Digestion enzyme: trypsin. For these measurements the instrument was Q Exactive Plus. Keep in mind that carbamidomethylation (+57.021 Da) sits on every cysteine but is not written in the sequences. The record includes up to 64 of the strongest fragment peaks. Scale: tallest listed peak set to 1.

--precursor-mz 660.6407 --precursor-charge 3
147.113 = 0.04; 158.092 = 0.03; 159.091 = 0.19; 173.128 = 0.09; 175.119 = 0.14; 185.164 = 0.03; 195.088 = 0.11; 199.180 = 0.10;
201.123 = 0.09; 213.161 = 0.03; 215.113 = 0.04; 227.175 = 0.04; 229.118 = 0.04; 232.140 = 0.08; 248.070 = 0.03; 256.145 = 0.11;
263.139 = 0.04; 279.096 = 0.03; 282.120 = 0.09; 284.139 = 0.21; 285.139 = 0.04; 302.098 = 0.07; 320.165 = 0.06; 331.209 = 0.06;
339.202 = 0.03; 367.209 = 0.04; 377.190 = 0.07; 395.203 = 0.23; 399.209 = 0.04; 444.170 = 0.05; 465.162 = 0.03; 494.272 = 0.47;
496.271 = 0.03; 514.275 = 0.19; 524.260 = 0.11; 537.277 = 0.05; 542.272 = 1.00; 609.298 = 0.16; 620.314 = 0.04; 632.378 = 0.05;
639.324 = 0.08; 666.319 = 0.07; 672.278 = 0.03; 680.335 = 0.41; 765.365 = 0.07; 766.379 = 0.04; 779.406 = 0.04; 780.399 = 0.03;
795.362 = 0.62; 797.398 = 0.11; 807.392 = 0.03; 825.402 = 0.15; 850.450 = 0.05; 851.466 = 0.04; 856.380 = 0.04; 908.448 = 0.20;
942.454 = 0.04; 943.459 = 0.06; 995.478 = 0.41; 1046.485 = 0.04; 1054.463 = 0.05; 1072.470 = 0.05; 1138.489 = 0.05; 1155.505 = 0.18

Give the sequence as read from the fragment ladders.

At charge 3+, a precursor m/z of 660.6407 gives a neutral mass of 1978.900 Da.

y ladder, starting at 19.018 for water plus a proton, read from the C-terminus:
y1 175.119: +156.101 = R
y2 232.140: +57.021 = G
y3 331.209: +99.069 = V
y4 494.272: +163.063 = Y
y5 609.298: +115.026 = D
y6 680.335: +71.037 = A
y7 795.362: +115.027 = D
y8 908.448: +113.086 = L/I
y9 995.478: +87.030 = S
y10 1155.505: +160.027 = C(+57.02)
Last y ion to MH+: 824.40 = an unassigned stretch

The b ions, taken from the N-terminus, build up from a proton (1.007):
b2 195.088: +194.081 = perhaps G + H (order unknown)
b3 282.120: +87.032 = S
b4 395.203: +113.083 = L/I
b5 542.272: +147.069 = F
b6 639.324: +97.052 = P
b7 825.402: +186.078 = W
b9 1072.470: +247.068 = perhaps C(+57.02) + S (order unknown)

That gives (194.081 Da)SLFPWCSLDADYVGR; these steps do not settle the rest. L = Leu or Ile.

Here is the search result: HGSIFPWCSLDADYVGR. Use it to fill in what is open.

194.081 Da is HG, whose residues add up to 194.080.
Its calculated mass is 1978.900 Da, and the precursor gives 1978.900.

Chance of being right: 99%
What each peak is:
b5 542.272
y7 795.362
y4 494.272
y9 995.478
y6 680.335
b4 395.203
PW internal 284.139
y8 908.448
imm. W 159.091
a5 514.275
y10 1155.505
y5 609.298
b7 825.402
y1 175.119
b2 195.088
b5-H2O 524.260
PW-CO internal 256.145
b3 282.120
SI-CO internal 173.128
SI internal 201.123
y2 232.140
b6 639.324
b4-H2O 377.190
DAD internal 302.098
y3 331.209
b6 2+ 320.165
b9-H2O 1054.463
y10-NH3 1138.489
PWC internal 444.170
b9 1072.470
LD internal 229.118
YV internal 263.139
y2-NH3 215.113
a4 367.209
DY internal 279.096
DADY internal 465.162
b7-H2O 807.392
y1-NH3 158.092
CS internal 248.070